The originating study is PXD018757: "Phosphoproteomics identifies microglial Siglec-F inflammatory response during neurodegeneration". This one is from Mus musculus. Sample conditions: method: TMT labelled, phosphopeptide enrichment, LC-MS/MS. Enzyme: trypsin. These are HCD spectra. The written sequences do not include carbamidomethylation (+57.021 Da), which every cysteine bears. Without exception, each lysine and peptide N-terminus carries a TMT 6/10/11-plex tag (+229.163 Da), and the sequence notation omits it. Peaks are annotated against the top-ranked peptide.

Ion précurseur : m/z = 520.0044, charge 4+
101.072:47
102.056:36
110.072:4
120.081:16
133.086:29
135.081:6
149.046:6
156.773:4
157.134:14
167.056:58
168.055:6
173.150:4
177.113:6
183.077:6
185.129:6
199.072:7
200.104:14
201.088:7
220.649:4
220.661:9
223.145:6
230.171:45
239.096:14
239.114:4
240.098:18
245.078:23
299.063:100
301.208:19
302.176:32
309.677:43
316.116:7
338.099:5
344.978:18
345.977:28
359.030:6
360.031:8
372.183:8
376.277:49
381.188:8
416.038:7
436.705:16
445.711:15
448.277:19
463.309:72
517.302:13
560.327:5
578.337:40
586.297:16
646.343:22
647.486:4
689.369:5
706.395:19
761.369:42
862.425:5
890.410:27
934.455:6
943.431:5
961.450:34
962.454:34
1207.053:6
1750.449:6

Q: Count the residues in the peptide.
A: Peptide length = 14 residues.

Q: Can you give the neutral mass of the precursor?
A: Result 2075.988 Da; calc: (m/z − 1.00728) × 4.

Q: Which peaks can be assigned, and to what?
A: 376.277 = y1 +K, 463.309 = y2 +S, 578.337 = y3 +D, 706.395 = y4 +Q, 301.208 = b1 +A, 448.277 = b2 +F, 560.327 = y3-H2O, 689.369 = y4-NH3, 517.302 = b3-H3PO4, 646.343 = b4-H3PO4, 761.369 = b5-H3PO4, 890.410 = b6-H3PO4, 961.450 = b7-H3PO4, 316.116 = DEA internal, 101.072 = Q immonium, 102.056 = E immonium, 120.081 = F immonium, 230.171 = cleaved tag, 962.454 = b7-H3PO4 13C

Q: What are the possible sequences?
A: AFS[Phospho]EDEALAQQDSK
Chance of being right: 99%
Runners-up: none found

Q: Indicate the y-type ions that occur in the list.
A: y1, y2, y3 and y4.

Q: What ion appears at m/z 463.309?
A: It is y2 at m/z 463.309: the last 2 residues (SK), charge 1+.